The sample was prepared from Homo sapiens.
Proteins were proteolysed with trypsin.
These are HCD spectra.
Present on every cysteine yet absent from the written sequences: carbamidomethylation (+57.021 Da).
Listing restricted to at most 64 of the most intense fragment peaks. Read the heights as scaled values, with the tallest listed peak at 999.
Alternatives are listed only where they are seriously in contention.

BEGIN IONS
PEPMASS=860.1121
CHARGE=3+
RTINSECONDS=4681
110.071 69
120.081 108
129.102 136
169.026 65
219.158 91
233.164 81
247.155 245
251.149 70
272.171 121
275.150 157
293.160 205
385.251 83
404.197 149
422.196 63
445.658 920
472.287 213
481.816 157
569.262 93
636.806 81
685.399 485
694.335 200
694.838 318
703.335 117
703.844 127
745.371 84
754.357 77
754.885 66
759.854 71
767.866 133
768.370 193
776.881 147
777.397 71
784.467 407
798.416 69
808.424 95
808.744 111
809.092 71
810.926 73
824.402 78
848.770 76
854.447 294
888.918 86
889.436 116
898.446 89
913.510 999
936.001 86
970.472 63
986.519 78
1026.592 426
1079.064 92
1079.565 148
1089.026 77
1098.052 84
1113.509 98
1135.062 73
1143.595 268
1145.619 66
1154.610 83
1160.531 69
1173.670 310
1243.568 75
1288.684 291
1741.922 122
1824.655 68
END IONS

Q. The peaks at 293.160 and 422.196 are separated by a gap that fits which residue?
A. Gap: 129.036 | Match: glutamate (E) | Residue mass: 129.043

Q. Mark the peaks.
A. 272.171: y2; 385.251: y3; 472.287: y4; 685.399: y6; 784.467: y7; 913.510: y8; 1026.592: y9; 1173.670: y10; 1288.684: y11; 1741.922: y15; 1079.064: y18^2+; 1143.595: y19^2+; 293.160: b2; 422.196: b3; 703.335: b11^2+; 776.881: b12^2+; 1135.062: y19-17^2+; 275.150: b2-18; 404.197: b3-18; 1160.531: b9-17; 694.335: b11-18^2+; 694.838: b11-17^2+; 767.866: b12-18^2+; 768.370: b12-17^2+; 824.402: b13-18^2+; 888.918: b14-18^2+; 889.436: b14-17^2+; 1089.026: b18-17^2+; 854.447: prec-17^3+; 110.071: H immonium; 120.081: F immonium; 1079.565: y18^2+ isotope

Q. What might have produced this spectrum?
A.
* [Acetyl]-LHEWTKPENLDFIEVNVSLPR (99%)

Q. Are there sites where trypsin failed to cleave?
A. Zero.

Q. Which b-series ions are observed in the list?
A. b2, b3, b11 and b12.

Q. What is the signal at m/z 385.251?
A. The peak at m/z 385.251 comes from y3, that is, the last 3 residues (LPR), charge 1+.

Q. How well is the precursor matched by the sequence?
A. The mass error is -3.2 ppm, as the calculated m/z is 860.1149.